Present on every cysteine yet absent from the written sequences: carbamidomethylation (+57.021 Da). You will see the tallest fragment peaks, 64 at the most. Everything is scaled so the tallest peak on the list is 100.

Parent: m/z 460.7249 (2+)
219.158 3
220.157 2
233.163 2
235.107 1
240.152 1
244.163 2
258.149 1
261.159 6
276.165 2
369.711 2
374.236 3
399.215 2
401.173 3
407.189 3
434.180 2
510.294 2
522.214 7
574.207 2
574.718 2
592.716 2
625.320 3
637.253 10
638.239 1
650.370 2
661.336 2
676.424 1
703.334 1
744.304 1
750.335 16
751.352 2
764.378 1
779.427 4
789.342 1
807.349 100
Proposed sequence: IGLDDMEK [almost certain, 99%]
Molecular formula: C38H65N9O15S
Share of listed intensity explained: 72%
Stretches of unproven order: M6-K8
What each peak is: y2-H2O at 258.149 | b4 at 399.215 | y3 at 407.189 | y4 at 522.214 | y5 at 637.253 | y6 at 750.335 | y7-H2O at 789.342 | y7 at 807.349

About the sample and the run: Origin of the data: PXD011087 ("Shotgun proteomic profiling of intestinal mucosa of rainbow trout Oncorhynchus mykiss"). The sample was taken from Oncorhynchus mykiss. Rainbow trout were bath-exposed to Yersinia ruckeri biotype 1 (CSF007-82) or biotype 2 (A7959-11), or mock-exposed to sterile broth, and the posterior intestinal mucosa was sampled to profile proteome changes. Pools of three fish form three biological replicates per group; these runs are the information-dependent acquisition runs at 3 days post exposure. Experimental condition: material: posterior intestinal mucosa; treatment: Yersinia ruckeri biotype 2 (A7959-11) bath exposure; time: 3 days post exposure; extract: FASP tryptic digest. The proteins underwent trypsin digestion. MS/MS acquired on TripleTOF 5600.